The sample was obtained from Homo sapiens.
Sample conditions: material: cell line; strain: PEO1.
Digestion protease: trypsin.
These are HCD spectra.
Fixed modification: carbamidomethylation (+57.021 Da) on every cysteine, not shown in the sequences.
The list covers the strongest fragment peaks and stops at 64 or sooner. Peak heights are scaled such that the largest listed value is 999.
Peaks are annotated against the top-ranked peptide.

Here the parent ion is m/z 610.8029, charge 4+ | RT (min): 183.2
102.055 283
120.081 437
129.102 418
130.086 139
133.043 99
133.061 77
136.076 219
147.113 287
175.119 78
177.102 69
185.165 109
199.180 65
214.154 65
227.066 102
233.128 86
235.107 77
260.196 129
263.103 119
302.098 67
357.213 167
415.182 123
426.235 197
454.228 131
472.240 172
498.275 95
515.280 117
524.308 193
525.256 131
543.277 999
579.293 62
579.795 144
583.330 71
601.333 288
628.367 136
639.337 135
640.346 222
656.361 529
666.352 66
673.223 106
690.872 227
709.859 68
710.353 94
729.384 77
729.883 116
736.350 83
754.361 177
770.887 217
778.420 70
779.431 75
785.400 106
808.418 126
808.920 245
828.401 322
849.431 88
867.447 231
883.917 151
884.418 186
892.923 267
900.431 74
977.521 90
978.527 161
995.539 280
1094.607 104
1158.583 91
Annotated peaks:
y1	147.113
y2	260.196
y4	524.308
y5	639.337
y6	754.361
y7	867.447
y8	995.539
y8^2+	498.275
y9	1094.607
y10^2+	583.330
y11^2+	640.346
y12^2+	690.872
y13^2+	770.887
y14^2+	828.401
y15^2+	892.923
b3	357.213
b4	472.240
b5	543.277
b6	656.361
b7	785.400
b8	900.431
b14^3+	525.256
y1-H2O	129.102
y1-NH3	130.086
y6-H2O	736.350
y7-H2O	849.431
y8-H2O	977.521
y15-H2O^2+	883.917
b4-H2O	454.228
a5	515.280
a6	628.367
internal DDA	302.098
internal LDDA	415.182
immonium E	102.055
immonium C(cam)	133.043
immonium Y	136.076
y15-H2O^2+ isotope	884.418
Match: KLDDAIEDCTNAVKLDDTYIK (near certain, 99%)
Modified residues: only the fixed ones
Molecular formula: C104H170N26O39S
Monoisotopic mass: 2439.1839 Da
Precursor error: -0.6 ppm
Cleavages seen: 17 of 20
Protein match: DnaJ homolog subfamily C member 7 (DNAJC7, Q99615)
Species: Homo sapiens
Observed mass: 2439.182 Da
Stretches of unproven order: K1-D3, T18-Y19